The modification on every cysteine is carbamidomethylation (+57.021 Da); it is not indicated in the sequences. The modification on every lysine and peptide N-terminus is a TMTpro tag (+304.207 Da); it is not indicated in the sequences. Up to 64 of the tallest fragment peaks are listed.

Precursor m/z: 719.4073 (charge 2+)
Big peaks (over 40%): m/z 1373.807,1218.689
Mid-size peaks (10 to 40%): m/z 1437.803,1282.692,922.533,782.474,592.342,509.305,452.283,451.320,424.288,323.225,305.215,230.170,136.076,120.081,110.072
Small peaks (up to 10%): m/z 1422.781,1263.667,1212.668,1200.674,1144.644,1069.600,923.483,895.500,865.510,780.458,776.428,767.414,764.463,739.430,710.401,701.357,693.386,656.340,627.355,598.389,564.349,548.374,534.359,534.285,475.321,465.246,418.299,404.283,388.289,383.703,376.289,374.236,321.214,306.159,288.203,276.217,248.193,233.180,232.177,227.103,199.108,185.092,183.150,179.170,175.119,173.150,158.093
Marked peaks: 451.320 [y1 +K], 598.389 [y2 +F], 782.474 [y4 +PS], 452.283 [b1 +F], 509.305 [b2 +G], 656.340 [b3 +M(ox)], 764.463 [y4-H2O], 865.510 [y5-CH4SO], 922.533 [y6-CH4SO], 592.342 [b3-CH4SO], 776.428 [b5-CH4SO], 923.483 [b6-CH4SO], 424.288 [a1], 710.401 [p-H2O++], 1437.803 [p], 120.081 [F immonium], 305.215 [intact tag]
Best hit: FGM(ox)PSFK
Confidence in the match: 99%
Mods: oxidation on M3
Calculated monoisotopic mass: 1436.7983 Da
Intensity explained: 35%
Bond coverage: 5 of 6
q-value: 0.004
Taxon: Python bivittatus
Precursor neutral mass: 1436.800 Da

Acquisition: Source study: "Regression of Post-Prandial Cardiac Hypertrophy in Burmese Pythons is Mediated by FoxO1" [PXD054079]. Species of origin: Python bivittatus. Sample details: material: heart ventricle tissue; mixed: pooled feeding timepoints (TMT multiplex). Protein digestion was performed with trypsin. Spectrometer: Q Exactive HF-X. Multiply charged fragments may be listed at their singly charged m/z, since the data were charge-deconvoluted.